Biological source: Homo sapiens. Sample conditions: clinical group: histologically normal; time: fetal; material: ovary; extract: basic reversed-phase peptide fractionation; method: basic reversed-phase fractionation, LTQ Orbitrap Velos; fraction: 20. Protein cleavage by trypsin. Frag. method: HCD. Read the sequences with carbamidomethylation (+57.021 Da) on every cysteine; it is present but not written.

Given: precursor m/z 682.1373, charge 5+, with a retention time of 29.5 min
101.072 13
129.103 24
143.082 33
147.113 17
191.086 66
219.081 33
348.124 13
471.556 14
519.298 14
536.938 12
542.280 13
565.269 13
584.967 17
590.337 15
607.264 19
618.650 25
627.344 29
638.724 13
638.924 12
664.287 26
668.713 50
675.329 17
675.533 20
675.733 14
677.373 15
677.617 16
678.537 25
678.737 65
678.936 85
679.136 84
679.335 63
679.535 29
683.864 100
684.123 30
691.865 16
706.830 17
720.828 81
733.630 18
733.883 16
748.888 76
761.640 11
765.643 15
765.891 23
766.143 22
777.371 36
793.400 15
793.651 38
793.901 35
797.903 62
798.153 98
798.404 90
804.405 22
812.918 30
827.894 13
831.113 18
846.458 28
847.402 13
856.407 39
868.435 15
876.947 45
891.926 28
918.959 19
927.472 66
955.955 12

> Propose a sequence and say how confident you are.
SMEELEKNHDNLLTGAQNEFKKEMAMLQK
Confidence: 0.99
Lower-ranked matches: none

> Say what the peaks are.
| m/z | ion |
|---|---|
| 101.07 | Imm-Q |
| 129.10 | y1-H2O |
| 147.11 | y1 |
| 191.09 | a2 |
| 219.08 | b2 |
| 348.12 | b3 |
| 519.30 | y4 |
| 542.28 | y13 3+ |
| 584.97 | y15 3+ |
| 590.34 | y5 |
| 607.26 | b10 2+ |
| 618.65 | y16 3+ |
| 627.34 | y10 2+ |
| 664.29 | b11 2+ |
| 678.54 | prec-H2O 5+ |
| 678.74 | prec-NH3 5+ |
| 678.94 | prec-NH3 5+ 13C |
| 679.14 | prec-NH3 5+ 13C2 |
| 679.34 | prec-NH3 5+ 13C3 |
| 691.87 | y11 2+ |
| 720.83 | b12 2+ |
| 748.89 | y12 2+ |
| 777.37 | b13 2+ |
| 804.41 | y13-NH3 2+ |
| 812.92 | y13 2+ |
| 827.89 | b14 2+ |
| 856.41 | b15 2+ |
| 868.44 | y15-NH3 2+ |
| 876.95 | y15 2+ |
| 891.93 | b16 2+ |
| 918.96 | y16-NH3 2+ |
| 927.47 | y16 2+ |
| 955.96 | b17 2+ |

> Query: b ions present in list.
b2, b3, b10, b11, b12, b13, b14, b15, b16 and b17.

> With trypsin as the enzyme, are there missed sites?
n = 3; after K7, K21 and K22.